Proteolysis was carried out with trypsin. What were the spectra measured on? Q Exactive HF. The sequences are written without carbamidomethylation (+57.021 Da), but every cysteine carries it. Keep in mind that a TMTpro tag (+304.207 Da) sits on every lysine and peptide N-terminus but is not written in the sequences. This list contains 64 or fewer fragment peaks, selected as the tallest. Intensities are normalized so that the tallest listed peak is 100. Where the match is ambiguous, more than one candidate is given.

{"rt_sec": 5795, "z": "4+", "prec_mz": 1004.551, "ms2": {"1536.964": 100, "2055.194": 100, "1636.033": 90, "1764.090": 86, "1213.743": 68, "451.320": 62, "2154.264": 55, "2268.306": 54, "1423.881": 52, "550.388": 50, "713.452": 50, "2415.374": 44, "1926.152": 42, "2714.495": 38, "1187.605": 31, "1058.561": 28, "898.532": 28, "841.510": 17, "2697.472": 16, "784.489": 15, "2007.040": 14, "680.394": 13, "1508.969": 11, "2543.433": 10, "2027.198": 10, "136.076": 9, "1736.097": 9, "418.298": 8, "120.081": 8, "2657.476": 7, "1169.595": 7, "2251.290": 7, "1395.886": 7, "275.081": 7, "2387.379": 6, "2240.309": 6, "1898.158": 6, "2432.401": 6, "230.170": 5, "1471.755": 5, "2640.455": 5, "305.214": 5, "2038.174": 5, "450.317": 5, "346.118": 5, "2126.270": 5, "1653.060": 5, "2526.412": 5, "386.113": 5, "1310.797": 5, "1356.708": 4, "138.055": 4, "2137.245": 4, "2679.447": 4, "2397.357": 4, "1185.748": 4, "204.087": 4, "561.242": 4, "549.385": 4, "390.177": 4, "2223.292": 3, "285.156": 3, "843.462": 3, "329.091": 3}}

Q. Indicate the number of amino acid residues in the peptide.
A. A total of 27 residues.

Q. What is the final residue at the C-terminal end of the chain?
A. Lysine, written K.

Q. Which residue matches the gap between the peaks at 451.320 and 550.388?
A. For a gap of 99.068, the match is valine (V), with residue mass 99.068.

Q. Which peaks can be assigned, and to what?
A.
y_1 +K 451.32
y_2 +V 550.39
y_3 +Y 713.45
y_4 +A 784.49
y_5 +G 841.51
y_6 +G 898.53
y_7 +C 1058.56
y_8 +E 1187.61
y_11 +NGI 1471.76
b_1 +L 418.30
b_3 +FD 680.39
b_5 +TK 1213.74
b_6 +P 1310.80
b_7 +L 1423.88
b_8 +I 1536.96
b_9 +V 1636.03
b_10 +Q 1764.09
y_8-18 1169.60
b_12-18 2038.17
b_13-18 2137.25
b_14-18 2251.29
b_16-18 2526.41
b_17-18 2640.46
b_18-18 2697.47
a_5 1185.75
a_7 1395.89
a_8 1508.97
a_10 1736.10
CGG internal 275.08
NGI internal 285.16
CGGA internal 346.12
NFQ internal 390.18
imm. F 120.08
imm. Y 136.08
whole tag 305.21

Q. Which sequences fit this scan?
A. LFDTKPLIVQYEVNFQNGIECGGAYVK 99%

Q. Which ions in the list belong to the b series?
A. b1, b3, b5, b6, b7, b8, b9 and b10.